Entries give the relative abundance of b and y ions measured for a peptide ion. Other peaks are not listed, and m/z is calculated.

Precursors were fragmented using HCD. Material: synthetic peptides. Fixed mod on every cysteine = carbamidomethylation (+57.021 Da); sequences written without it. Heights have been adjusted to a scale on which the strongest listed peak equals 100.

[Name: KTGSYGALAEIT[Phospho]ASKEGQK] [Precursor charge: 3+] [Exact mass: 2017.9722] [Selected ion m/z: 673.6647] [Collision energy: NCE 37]
n;m/z;Abund;ion
1;147.1128;40;y1+
2;332.1928;32;y3+
3;389.7083;12;b8++
4;461.2354;34;y4+
5;589.3304;21;y5+
6;594.2882;28;b6+
7;665.3253;100;b7+
8;676.3624;65;y6+
9;747.3995;59;y7+
10;778.4094;72;b8+
11;849.4465;65;b9+
12;978.4891;65;b10+

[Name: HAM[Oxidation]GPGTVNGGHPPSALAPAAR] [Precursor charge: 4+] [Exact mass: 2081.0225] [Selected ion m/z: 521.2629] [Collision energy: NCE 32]
n;m/z;Abund;ion
1;175.1190;13;y1+
2;207.6266;38;y4++
3;209.1033;8;b2+
4;243.1452;7;y5++
5;255.6101;6;b5++
6;317.1932;13;y3+
7;334.6447;19;b7++
8;356.1387;5;b3+
9;413.1602;23;b4+
10;414.2459;100;y4+
11;475.7745;56;y10++
12;485.2831;29;y5+
13;566.7513;5;b12++
14;567.2344;16;b6+
15;576.3043;4;y19+++
16;601.3254;19;y13++
17;658.3469;77;y14++
18;668.2820;35;b7+
19;707.3201;9;b15++
20;707.8811;13;y15++
21;742.8386;41;b16++
22;756.4363;4;y8+
23;767.3505;10;b8+
24;799.3806;23;b17++
25;853.4890;21;y9+
26;950.5418;80;y10+
27;1132.4952;10;b12+

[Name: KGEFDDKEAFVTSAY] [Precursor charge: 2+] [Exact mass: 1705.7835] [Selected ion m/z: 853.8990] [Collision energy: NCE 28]
n;m/z;Abund;ion
1;182.0812;65;y1+
2;186.1237;12;b2+
3;253.1183;75;y2+
4;315.1663;26;b3+
5;340.1503;23;y3+
6;441.1980;41;y4+
7;462.2347;17;b4+
8;510.7353;18;b9++
9;540.2664;14;y5+
10;577.2617;37;b5+
11;584.2695;34;b10++
12;633.8037;47;b11++
13;684.3275;61;b12++
14;692.2886;43;b6+
15;727.8436;52;b13++
16;763.3621;100;b14++
17;820.3835;18;b7+
18;949.4261;35;b8+
19;1020.4633;51;b9+
20;1167.5317;51;b10+
21;1266.6001;74;b11+
22;1367.6478;9;b12+

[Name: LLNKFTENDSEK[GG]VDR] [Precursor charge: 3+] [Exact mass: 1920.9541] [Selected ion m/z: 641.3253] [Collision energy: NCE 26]
n;m/z;Abund;ion
1;175.1190;20;y1+
2;227.1754;34;b2+
3;290.1459;16;y2+
4;316.1797;7;y4++
5;341.2183;8;b3+
6;389.2143;27;y3+
7;424.2170;23;y6++
8;481.7305;7;y7++
9;538.2745;15;b9++
10;538.7520;16;y8++
11;616.3817;8;b5+
12;631.3522;32;y4+
13;653.7971;10;y10++
14;727.3313;9;y11++
15;760.3948;25;y5+
16;767.3808;6;b12++
17;791.3788;15;y12++
18;846.4720;13;b7+
19;847.4268;32;y6+
20;848.4003;100;y13++
21;874.4285;8;b14++
22;904.9423;26;y14++
23;962.4537;13;y7+
24;1075.5419;15;b9+
25;1306.5869;5;y10+

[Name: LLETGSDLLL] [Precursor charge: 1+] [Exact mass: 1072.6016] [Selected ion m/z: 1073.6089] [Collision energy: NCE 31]
n;m/z;Abund;ion
1;227.1754;39;b2+
2;245.1860;9;y2+
3;356.2180;22;b3+
4;457.2657;15;b4+
5;514.2871;8;b5+
6;601.3192;8;b6+
7;716.3461;100;b7+
8;718.3981;7;y7+
9;829.4302;56;b8+
10;942.5142;13;b9+

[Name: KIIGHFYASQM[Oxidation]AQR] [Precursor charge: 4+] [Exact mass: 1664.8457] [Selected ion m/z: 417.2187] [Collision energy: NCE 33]
n;m/z;Abund;ion
1;175.1190;58;y1+
2;187.6110;1;y3++
3;242.1863;4;b2+
4;261.1287;3;y4++
5;275.1790;6;b5++
6;303.1775;42;y2+
7;348.7132;9;b6++
8;355.2704;2;b3+
9;374.2146;100;y3+
10;412.2918;2;b4+
11;430.2449;18;b7++
12;455.2324;6;b12+++
13;465.7634;21;b8++
14;509.2794;21;b9++
15;521.2501;20;y4+
16;549.3508;16;b5+
17;573.3087;4;b10++
18;696.4191;7;b6+
19;736.3406;2;y6+
20;859.4825;2;b7+
21;930.5196;2;b8+
22;1017.5516;2;b9+

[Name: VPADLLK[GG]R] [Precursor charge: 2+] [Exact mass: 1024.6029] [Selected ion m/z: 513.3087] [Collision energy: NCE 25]
n;m/z;Abund;ion
1;175.1190;2;y1+
2;197.1284;6;b2+
3;268.1656;2;b3+
4;383.1925;3;b4+
5;415.2481;1;y6++
6;417.2568;3;y2+
7;463.7745;100;y7++
8;496.2766;1;b5+
9;530.3409;5;y3+
10;643.4250;4;y4+
11;758.4519;7;y5+
12;829.4890;16;y6+
13;926.5418;7;y7+

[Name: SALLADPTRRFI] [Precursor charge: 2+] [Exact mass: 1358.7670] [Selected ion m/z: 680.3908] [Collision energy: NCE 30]
n;m/z;Abund;ion
1;132.1019;2;y1+
2;159.0764;2;b2+
3;272.1605;11;b3+
4;385.2445;4;b4+
5;395.2401;100;y6++
6;435.2714;1;y3+
7;452.7536;2;y7++
8;456.2816;2;b5+
9;541.3093;5;b10++
10;544.8142;2;y9++
11;571.3086;3;b6+
12;601.3562;3;y10++
13;614.8435;2;b11++
14;789.4730;7;y6+

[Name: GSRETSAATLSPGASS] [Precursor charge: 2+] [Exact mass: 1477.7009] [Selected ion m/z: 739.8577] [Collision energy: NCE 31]
n;m/z;Abund;ion
1;193.0819;6;y2+
2;264.1190;2;y3+
3;321.1405;2;y4+
4;418.1932;100;y5+
5;431.2067;4;b9++
6;487.7487;2;b10++
7;505.2253;23;y6+
8;531.2521;7;b5+
9;608.3018;4;b13++
10;618.2842;4;b6+
11;643.8204;2;b14++
12;689.3213;4;b7+
13;760.3584;9;b8+
14;861.4061;10;b9+
15;974.4902;28;b10+
16;1061.5222;84;b11+
17;1215.5964;3;b13+
18;1286.6335;5;b14+

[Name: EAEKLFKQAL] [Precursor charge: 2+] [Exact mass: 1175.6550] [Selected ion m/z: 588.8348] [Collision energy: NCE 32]
n;m/z;Abund;ion
1;132.1019;70;y1+
2;201.0870;48;b2+
3;203.1390;73;y2+
4;330.1296;18;b3+
5;331.1976;21;y3+
6;424.2737;15;y7++
7;458.2245;39;b4+
8;459.2926;39;y4+
9;487.7689;24;b8++
10;488.7949;36;y8++
11;523.2875;70;b9++
12;571.3086;100;b5+
13;606.3610;67;y5+
14;718.3770;55;b6+
15;719.4450;48;y6+
16;846.4720;36;b7+
17;847.5400;45;y7+
18;976.5826;15;y8+

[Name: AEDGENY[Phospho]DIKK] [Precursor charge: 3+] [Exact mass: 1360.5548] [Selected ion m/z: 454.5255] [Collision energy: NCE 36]
n;m/z;Abund;ion
1;147.1128;100;y1+
2;194.6496;4;y3++
3;201.0870;80;b2+
4;275.2078;92;y2+
5;388.2918;45;y3+
6;430.6993;30;y6++
7;503.3188;47;y4+
8;523.7313;23;y8++
9;746.3484;61;y5+
10;860.3914;96;y6+
11;1046.4554;7;y8+

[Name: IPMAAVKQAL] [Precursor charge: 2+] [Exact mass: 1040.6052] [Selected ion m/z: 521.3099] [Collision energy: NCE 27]
n;m/z;Abund;ion
1;132.1019;9;y1+
2;203.1390;3;y2+
3;211.1441;11;b2+
4;331.1976;2;y3+
5;342.1846;3;b3+
6;413.2217;4;b4+
7;416.2415;3;y8++
8;459.2926;7;y4+
9;464.7679;100;y9++
10;484.2588;3;b5+
11;558.3610;6;y5+
12;583.3272;5;b6+
13;629.3981;9;y6+
14;700.4352;18;y7+
15;711.4222;3;b7+
16;831.4757;19;y8+
17;839.4808;3;b8+
18;928.5284;10;y9+

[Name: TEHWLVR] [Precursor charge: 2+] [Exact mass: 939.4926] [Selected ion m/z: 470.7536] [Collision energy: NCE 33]
n;m/z;Abund;ion
1;175.1190;21;y1+
2;231.0975;5;b2+
3;274.1874;11;y2+
4;355.7085;88;y5++
5;368.1565;20;b3+
6;387.2714;32;y3+
7;420.2298;4;y6++
8;554.2358;5;b4+
9;573.3508;100;y4+
10;667.3198;3;b5+
11;710.4097;45;y5+
12;839.4523;4;y6+